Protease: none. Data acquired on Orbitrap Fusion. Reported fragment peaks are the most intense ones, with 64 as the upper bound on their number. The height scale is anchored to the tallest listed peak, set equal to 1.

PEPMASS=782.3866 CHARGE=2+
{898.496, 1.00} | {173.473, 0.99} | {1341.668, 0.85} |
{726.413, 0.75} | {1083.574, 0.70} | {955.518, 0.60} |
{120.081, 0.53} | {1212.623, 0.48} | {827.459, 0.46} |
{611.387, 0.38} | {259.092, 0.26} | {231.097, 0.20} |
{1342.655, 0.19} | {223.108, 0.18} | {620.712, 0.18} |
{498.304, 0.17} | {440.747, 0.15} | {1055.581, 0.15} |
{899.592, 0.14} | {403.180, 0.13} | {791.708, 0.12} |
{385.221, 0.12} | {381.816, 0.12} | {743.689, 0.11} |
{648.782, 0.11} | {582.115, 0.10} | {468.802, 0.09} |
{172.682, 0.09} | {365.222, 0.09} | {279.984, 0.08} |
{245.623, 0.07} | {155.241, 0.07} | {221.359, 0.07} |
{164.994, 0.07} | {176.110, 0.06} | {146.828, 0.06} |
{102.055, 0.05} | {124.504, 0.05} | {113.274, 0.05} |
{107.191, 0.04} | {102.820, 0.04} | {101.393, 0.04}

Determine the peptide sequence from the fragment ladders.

The precursor sits at m/z 782.3866 with charge 2+, so the neutral mass is 1562.759 Da.

b series read N-terminus first; origin at a proton (1.007):
b ion 385.221: +384.214 = a gap (residues unknown)
b ion 498.304: +113.083 = L/I
b ion 611.387: +113.083 = L/I
b ion 726.413: +115.026 = D
b ion 827.459: +101.046 = T
b ion 898.496: +71.037 = A
b ion 955.518: +57.022 = G
b ion 1083.574: +128.056 = Q
b ion 1212.623: +129.049 = E
b ion 1341.668: +129.045 = E
Mass difference, last b ion to MH+ minus H2O: 204.09 = a gap (could be F + G, in either order)

Reading, N- to C-terminus: [384.214 Da]LLDTAGQEE[204.09 Da] (unresolved stretches are given as masses). Any L could be I.

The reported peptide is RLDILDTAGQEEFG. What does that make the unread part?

The gap of 384.214 is RLD, calculated 384.212.
The gap of 204.09 is FG, calculated 204.090.
The peptide's calculated mass is 1562.758 Da.

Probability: 99%
What each peak is: E immonium at 102.055, F immonium at 120.081, y2 at 223.108, internal EE-CO at 231.097, internal EE at 259.092, b3 at 385.221, b8-H2O++ at 440.747, b4 at 498.304, b5 at 611.387, b6 at 726.413, b7 at 827.459, b8 at 898.496, b9 at 955.518, a10 at 1055.581, b10 at 1083.574, b11 at 1212.623, b12 at 1341.668